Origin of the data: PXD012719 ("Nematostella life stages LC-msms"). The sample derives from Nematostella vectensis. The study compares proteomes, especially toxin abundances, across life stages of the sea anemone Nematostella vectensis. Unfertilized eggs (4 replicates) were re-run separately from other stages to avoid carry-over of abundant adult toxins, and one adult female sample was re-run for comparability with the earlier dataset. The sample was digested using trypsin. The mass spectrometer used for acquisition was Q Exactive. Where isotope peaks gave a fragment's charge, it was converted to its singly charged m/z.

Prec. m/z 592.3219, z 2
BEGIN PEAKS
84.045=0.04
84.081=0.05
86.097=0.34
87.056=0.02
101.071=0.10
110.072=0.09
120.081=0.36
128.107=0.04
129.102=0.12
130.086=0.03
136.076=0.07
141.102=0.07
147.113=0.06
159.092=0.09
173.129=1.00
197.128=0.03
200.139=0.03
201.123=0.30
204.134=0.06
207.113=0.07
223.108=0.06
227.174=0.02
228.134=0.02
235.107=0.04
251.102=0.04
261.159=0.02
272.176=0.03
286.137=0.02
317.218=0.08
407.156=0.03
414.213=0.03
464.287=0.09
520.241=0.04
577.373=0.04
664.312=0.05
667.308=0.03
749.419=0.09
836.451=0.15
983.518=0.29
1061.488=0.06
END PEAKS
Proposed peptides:
1. TVFSGDIFLGK	99%
Mods: none
Calculated monoisotopic mass: 1182.6285 Da
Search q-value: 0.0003
Measured neutral mass: 1182.629 Da
Order not shown by the fragments: T1-V2, G5-D6
Peaks accounted for: Imm-K-NH3 84.081; Imm-L/I 86.097; Imm-F 120.081; y1-H2O 129.102; y1-NH3 130.086; y1 147.113; a2 173.129; b2 201.123; y2 204.134; int(FS-CO) 207.113; int(FS) 235.107; int(IF) 261.159; int(GDI) 286.137; y3 317.218; int(FSGD) 407.156; y4 464.287; y5 577.373; y7 749.419; y8 836.451; y9 983.518